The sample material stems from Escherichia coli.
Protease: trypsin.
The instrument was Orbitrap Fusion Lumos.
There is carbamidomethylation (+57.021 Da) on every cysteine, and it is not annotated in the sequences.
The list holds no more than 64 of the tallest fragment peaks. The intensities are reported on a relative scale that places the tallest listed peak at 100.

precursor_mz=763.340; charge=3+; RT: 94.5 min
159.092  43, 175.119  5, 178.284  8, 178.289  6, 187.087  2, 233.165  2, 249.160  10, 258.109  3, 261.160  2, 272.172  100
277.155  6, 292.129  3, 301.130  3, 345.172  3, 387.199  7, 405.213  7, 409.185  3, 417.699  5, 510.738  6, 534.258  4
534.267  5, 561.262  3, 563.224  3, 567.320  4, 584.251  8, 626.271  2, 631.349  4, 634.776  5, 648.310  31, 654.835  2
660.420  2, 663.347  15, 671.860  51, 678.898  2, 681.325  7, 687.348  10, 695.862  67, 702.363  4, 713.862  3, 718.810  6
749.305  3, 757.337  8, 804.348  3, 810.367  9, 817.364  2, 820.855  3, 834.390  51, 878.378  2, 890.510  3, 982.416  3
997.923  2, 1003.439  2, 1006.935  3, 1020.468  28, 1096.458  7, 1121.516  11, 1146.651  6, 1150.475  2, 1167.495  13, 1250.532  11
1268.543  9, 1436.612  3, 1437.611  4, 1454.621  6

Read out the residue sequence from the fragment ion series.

A neutral mass of 2286.998 Da follows from the precursor at m/z 763.340 with charge 3+.

y ladder, starting at 19.018 for water plus a proton, read from the C-terminus:
y1 175.119: +156.101 = R
y2 272.172: +97.053 = P
y3 387.199: +115.027 = D
y4 534.267: +147.068 = F
y5 648.310: +114.043 = N
y6 834.390: +186.080 = W
y7 1020.468: +186.078 = W
y8 1121.516: +101.048 = T
Subtract the last y ion from the whole peptide (MH+): 1166.49 = an unread stretch

With a proton (1.007) as the starting point, the b ladder from the N-terminus reads:
b2 277.155: +276.148 = a gap consistent with L/I + Y
b3 405.213: +128.058 = Q
b4 534.258: +129.045 = E
b5 681.325: +147.067 = F
b6 810.367: +129.042 = E
b8 982.416: +172.049 = a gap consistent with D + G
b9 1096.458: +114.042 = N
b10 1167.495: +71.037 = A
b11 1268.543: +101.048 = T
b12 1454.621: +186.078 = W

Partial sequence: [276.148]QEFE[172.049]NATWWNFDPR.

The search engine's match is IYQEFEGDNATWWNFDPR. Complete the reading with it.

276.148 = IY (calculated 276.147)
172.049 = GD (calculated 172.048)
Peptide mass: 2286.997 Da (calculated).

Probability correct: 99%
Fragment matches:
m/z 272.172: y2
m/z 834.390: y6
m/z 159.092: imm. W
m/z 648.310: y5
m/z 1020.468: y7
m/z 1167.495: b10
m/z 1250.532: b11-H2O
m/z 1121.516: y8
m/z 249.160: a2
m/z 1268.543: b11
m/z 810.367: b6
m/z 757.337: precursor-H2O^3
m/z 405.213: b3
m/z 387.199: y3
m/z 681.325: b5
m/z 1096.458: b9
m/z 1454.621: b12
m/z 277.155: b2
m/z 510.738: y7^2
m/z 534.267: y4
m/z 417.699: y6^2
m/z 175.119: y1
m/z 534.258: b4
m/z 1437.611: b12-H2O isotope
m/z 258.109: QE internal
m/z 563.224: WNFD internal
m/z 1436.612: b12-H2O
m/z 982.416: b8
m/z 804.348: y13^2
m/z 409.185: y6-NH3^2
m/z 292.129: YQ internal
m/z 561.262: y8^2
m/z 301.130: WN internal
m/z 997.923: y16-NH3^2
m/z 817.364: y6-NH3
m/z 1150.475: b10-NH3
m/z 1003.439: y7-NH3